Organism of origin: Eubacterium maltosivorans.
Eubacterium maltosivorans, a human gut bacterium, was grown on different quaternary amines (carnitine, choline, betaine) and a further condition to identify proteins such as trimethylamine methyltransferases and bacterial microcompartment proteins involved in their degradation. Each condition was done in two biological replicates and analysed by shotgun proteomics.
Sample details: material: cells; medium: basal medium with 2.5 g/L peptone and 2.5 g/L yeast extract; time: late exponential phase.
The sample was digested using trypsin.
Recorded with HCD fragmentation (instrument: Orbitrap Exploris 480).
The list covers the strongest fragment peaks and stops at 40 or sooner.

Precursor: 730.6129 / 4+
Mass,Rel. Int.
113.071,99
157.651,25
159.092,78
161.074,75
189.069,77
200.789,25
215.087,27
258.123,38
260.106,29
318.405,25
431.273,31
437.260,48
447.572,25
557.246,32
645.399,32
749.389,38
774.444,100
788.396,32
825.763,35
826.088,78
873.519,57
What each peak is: y6 774.44; imm(W) 159.09; b2 189.07; a2 161.07; y7 873.52; y7^2+ 437.26; y20^3+ 749.39; internal-AW 258.12; y5 645.40; y3 431.27; b3 260.11
Ranking:
1) GMAWLDTGTHDSLIEASNFVETIQKR (90%)
Modifications: none | Precursor error: -0.3 ppm | Bonds covered: 7 of 25 | Protein match: Glucose-1-phosphate thymidylyltransferase (rfbA, A0A4P9C7Z4) | Location: 218-243 | Organism: Eubacterium maltosivorans | Precursor neutral mass: 2918.422 Da